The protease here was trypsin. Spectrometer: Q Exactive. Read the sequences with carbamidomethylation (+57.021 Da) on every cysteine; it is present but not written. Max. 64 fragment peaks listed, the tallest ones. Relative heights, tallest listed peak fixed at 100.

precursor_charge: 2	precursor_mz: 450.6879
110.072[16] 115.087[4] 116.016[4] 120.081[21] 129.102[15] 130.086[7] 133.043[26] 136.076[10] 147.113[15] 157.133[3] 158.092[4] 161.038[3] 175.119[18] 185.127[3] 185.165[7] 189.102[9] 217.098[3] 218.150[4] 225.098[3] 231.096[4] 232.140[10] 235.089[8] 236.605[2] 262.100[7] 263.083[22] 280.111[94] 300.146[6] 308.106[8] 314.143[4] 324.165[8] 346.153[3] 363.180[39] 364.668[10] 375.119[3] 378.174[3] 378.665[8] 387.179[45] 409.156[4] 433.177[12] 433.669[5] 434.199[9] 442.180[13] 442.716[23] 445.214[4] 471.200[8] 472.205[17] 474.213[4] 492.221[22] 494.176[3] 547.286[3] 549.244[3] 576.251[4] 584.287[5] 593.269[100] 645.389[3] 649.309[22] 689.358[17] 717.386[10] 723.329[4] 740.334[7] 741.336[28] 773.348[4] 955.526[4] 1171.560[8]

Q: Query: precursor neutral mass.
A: 899.361 Da, the result of (m/z minus 1.00728) times 2.

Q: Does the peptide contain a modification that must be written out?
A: No, none.

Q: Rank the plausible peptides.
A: CFTEMGR [very strong, 99%]

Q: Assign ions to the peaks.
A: 120.08 -> immonium F, 133.04 -> a1, 158.09 -> y1-NH3, 175.12 -> y1, 231.10 -> int(TE), 232.14 -> y2, 280.11 -> a2, 308.11 -> b2, 346.15 -> y3-NH3, 363.18 -> y3, 409.16 -> b3, 442.18 -> precursor-NH3++, 474.21 -> y4-H2O, 492.22 -> y4, 593.27 -> y5, 740.33 -> y6

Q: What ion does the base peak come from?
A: Assignment for m/z 593.269: y5, i.e. the last 5 residues (TEMGR), charge 1+.